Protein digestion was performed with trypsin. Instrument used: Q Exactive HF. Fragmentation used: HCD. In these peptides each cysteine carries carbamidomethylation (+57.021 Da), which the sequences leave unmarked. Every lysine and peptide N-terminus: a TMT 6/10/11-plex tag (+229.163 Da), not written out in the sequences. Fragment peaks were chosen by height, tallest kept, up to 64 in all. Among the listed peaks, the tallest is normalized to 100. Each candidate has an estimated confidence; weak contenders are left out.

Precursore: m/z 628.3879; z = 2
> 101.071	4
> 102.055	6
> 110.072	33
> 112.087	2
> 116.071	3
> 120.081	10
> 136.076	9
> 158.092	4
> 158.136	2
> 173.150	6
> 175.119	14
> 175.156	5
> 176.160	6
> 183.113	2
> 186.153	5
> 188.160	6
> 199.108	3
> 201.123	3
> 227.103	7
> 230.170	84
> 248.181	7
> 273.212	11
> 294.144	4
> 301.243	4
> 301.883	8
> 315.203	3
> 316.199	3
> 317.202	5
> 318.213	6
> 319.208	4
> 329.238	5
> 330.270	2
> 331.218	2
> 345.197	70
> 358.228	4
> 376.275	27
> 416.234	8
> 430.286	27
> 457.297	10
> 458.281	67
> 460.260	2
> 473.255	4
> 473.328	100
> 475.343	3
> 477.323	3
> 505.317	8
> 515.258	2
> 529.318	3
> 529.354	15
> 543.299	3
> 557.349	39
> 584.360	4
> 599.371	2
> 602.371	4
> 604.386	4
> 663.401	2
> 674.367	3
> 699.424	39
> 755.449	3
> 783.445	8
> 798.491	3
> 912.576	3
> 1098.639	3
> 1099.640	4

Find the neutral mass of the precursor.
1254.761 Da, the result of (m/z minus 1.00728) times 2.

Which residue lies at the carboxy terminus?
Lysine, K.

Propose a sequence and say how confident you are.
DLVPEPK (99%)

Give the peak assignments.
y1	376.275
y2	473.328
y3	602.371
y4	699.424
y5	798.491
b1	345.197
b2	458.281
b3	557.349
b5	783.445
y3-18	584.360
a1	317.202
a2	430.286
a3	529.354
a5	755.449
int. PE-28	199.108
int. PE	227.103
imm. E	102.055
tag ion	230.170

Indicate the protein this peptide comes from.
Cytochrome c oxidase subunit 5A, mitochondrial (Cox5a, P12787), residues 77 to 83.